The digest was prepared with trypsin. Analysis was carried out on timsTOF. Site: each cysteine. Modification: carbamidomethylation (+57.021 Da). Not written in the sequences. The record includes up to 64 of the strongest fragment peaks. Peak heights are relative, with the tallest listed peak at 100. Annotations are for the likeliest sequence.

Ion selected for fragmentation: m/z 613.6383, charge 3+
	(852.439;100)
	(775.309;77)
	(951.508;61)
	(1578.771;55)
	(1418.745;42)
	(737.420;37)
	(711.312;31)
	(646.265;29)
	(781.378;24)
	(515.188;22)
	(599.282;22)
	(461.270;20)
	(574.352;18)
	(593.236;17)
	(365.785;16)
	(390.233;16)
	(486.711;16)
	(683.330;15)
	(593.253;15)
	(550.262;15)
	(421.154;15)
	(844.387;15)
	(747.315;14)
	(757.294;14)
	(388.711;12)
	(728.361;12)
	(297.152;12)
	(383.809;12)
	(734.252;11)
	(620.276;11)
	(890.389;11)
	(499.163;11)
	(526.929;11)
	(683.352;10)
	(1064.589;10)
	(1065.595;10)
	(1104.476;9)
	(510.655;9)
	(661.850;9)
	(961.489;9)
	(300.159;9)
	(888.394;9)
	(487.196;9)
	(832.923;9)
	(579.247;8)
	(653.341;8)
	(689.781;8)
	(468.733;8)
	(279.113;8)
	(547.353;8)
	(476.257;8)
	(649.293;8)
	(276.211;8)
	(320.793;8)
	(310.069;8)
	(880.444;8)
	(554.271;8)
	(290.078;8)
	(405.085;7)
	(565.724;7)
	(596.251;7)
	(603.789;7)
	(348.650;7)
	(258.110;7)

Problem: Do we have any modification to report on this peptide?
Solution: Yes. Modification entry: oxidation on M2.

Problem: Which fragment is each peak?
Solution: 390.23 = y3 | 421.15 = b3 | 461.27 = y4 | 476.26 = y8++ | 515.19 = internal CPQE | 526.93 = y13+++ | 574.35 = y5 | 646.27 = b5 | 711.31 = b6-CH4SO | 737.42 = y6 | 747.32 = a6 | 757.29 = b6-H2O | 775.31 = b6 | 781.38 = y13-NH3++ | 852.44 = y7 | 888.39 = b7 | 951.51 = y8 | 1064.59 = y9 | 1065.60 = y9 13C | 1418.75 = y12 | 1578.77 = y13

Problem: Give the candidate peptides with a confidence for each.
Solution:
1) LM(+15.99)CPQEIVDYIADKK - 99%